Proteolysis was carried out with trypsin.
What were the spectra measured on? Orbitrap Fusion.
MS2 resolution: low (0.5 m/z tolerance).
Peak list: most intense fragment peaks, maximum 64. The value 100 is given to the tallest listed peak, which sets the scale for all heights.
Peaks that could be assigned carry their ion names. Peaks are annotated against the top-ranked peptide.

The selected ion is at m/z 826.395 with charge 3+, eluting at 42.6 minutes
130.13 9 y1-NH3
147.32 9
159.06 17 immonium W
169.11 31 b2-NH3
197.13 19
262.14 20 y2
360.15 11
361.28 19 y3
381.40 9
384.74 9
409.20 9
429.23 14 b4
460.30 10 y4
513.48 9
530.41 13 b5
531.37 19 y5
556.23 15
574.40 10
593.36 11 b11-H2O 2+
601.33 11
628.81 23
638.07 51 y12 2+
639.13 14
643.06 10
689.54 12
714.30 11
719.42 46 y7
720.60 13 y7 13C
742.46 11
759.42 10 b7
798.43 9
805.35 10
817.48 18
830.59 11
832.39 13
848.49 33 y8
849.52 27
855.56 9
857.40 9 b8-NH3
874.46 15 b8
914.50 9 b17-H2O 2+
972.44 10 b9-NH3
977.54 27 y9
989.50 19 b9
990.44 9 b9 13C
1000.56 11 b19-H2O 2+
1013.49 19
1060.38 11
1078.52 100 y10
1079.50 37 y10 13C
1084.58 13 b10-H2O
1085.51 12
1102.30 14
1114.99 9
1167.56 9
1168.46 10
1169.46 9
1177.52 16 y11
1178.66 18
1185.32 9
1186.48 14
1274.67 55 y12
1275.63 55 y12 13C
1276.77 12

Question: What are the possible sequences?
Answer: ANWGTTQDDITPVTEESTAVVDK, 99%